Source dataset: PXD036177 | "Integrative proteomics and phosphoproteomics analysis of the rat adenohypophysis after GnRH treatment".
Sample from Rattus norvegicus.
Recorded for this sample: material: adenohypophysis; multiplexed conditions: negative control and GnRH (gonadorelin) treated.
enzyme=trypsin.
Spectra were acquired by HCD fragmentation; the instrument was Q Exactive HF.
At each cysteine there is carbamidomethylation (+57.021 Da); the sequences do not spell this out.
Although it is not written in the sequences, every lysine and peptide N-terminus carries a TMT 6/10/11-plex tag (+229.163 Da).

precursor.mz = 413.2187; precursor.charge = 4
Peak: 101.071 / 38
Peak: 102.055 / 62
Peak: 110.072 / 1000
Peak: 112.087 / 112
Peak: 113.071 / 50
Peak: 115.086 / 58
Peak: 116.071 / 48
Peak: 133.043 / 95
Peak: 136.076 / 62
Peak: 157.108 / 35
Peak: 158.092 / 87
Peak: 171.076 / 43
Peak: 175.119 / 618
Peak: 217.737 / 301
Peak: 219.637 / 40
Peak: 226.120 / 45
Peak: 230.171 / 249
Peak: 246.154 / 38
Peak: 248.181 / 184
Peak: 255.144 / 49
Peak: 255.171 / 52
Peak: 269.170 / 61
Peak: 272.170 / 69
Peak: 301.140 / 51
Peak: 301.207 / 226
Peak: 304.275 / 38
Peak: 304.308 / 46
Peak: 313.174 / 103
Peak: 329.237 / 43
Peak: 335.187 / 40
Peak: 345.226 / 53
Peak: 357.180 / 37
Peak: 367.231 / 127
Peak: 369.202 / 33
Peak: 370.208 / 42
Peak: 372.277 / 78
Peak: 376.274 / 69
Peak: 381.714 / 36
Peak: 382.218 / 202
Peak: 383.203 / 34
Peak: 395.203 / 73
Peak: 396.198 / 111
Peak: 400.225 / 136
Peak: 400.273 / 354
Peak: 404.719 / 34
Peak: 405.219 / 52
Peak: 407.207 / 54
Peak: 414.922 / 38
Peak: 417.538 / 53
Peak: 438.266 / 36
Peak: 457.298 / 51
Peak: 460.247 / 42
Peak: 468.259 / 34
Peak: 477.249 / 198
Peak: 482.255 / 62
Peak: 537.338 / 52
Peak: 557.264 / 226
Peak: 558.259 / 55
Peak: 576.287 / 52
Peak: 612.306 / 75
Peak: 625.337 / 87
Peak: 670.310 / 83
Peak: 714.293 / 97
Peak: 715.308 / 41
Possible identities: {"AVHCGQRPDQPR": "confident, 99%"}
Modified residues: only the fixed ones
Monoisotopic mass: 1648.8419 Da
Residues whose order the peaks leave open: G5-R7, P8-D9
Fragment matches: [(175.119, "y1"), (272.170, "y2"), (400.225, "y3"), (612.306, "y5"), (477.249, "y8++"), (557.264, "y9++"), (417.538, "y10+++"), (301.207, "b1"), (400.273, "b2"), (537.338, "b3"), (269.170, "b3++"), (157.108, "y1-H2O"), (158.092, "y1-NH3"), (255.144, "y2-NH3"), (382.218, "y3-H2O"), (383.203, "y3-NH3"), (372.277, "a2"), (226.120, "internal QP"), (101.071, "imm(Q)"), (110.072, "imm(H)"), (112.087, "imm(R-NH3)"), (133.043, "imm(C(cam))"), (230.171, "whole tag")]